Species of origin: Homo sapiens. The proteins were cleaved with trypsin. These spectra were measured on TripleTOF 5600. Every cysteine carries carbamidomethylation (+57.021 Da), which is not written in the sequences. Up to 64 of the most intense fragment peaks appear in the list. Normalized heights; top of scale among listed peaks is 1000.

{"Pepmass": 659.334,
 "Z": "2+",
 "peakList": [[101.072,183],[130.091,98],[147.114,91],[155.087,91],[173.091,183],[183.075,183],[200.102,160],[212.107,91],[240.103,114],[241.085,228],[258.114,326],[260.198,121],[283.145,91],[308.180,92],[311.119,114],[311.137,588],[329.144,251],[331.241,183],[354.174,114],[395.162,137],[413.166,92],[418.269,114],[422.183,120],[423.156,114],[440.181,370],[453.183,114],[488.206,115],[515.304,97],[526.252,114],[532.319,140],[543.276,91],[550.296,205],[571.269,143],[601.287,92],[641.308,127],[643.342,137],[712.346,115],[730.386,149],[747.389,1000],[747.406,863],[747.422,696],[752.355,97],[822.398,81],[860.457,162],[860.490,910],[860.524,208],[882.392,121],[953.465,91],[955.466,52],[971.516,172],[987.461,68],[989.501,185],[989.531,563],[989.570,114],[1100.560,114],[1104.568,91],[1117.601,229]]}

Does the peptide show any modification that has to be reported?
No.

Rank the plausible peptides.
EAQELSQNSAIK
Est. probability: 0.99

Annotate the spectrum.
y8 = 860.49 | y7 = 747.41 | b3-H2O = 311.14 | y9 = 989.53 | b4-H2O = 440.18 | b3 = 329.14 | y10 = 1117.60 | y10-H2O^2 = 550.30 | y3 = 331.24 | Imm-Q = 101.07 | a2 = 173.09 | b2-H2O = 183.08 | y9-H2O = 971.52 | y7-NH3 = 730.39 | b5 = 571.27 | y5 = 532.32 | y6-NH3 = 643.34 | y2 = 260.20 | b8-H2O = 882.39 | y4 = 418.27 | y10-NH3 = 1100.56 | y1 = 147.11 | b9 = 987.46

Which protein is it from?
Nucleolar RNA helicase 2 (DDX21, Q9NR30), residues 450 to 461.

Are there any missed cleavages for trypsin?
None were missed.

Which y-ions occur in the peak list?
y1, y2, y3, y4, y5, y7, y8, y9 and y10.